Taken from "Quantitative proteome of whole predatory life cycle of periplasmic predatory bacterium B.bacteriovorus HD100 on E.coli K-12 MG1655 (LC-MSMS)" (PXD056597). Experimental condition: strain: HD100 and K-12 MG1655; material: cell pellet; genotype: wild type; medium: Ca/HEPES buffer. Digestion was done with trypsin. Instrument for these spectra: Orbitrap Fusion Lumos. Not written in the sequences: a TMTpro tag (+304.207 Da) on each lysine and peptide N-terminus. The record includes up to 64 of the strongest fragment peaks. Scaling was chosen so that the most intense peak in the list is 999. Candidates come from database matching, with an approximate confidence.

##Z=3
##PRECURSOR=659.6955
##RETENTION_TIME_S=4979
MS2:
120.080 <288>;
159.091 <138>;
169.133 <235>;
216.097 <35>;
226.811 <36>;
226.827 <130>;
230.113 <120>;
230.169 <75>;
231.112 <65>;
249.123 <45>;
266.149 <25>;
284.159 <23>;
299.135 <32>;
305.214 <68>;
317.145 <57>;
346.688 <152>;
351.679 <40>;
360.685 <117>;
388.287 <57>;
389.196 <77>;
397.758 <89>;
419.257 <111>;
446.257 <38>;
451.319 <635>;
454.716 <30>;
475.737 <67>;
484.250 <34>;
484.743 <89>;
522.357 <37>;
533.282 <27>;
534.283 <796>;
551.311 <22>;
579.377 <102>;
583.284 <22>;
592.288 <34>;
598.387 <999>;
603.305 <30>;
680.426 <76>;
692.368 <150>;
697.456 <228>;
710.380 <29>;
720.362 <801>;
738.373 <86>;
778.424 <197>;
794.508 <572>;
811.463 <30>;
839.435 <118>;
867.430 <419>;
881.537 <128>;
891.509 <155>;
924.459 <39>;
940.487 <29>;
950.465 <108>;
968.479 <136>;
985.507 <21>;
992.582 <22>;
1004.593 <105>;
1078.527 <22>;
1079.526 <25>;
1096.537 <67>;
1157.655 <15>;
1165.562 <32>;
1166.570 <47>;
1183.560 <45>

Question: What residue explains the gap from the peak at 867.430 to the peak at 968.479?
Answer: Gap: 101.049 | Match: threonine (T) | Residue mass: 101.048

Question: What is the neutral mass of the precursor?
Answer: It is 1976.065 Da, since (m/z − 1.00728) × 3 gives that value.

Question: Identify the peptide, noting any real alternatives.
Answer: NDWFTQSPVFK
Estimated confidence: 99%

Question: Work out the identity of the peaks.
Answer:
imm. F: 120.08
imm. W: 159.09
internal QS: 216.10
internal TQ: 230.11
internal FT-18: 231.11
internal FT: 249.12
internal SPV-18: 266.15
internal SPV: 284.16
internal TQS-18: 299.14
tag ion: 305.21
internal TQS: 317.15
y4(2+): 397.76
b1: 419.26
y1: 451.32
b2: 534.28
y2: 598.39
y3-17: 680.43
a3: 692.37
y3: 697.46
b3: 720.36
y4: 794.51
a4: 839.44
b4: 867.43
y5: 881.54
a5: 940.49
b5-18: 950.47
b5: 968.48
b6-18: 1078.53
b6-18 isotope: 1079.53
b6: 1096.54
b7-18: 1165.56
b7: 1183.56

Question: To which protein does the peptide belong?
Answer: Uncharacterized protein (Bd1319, Q6MND9), residues 37 to 47.

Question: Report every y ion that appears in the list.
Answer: y1, y2, y3, y4 and y5.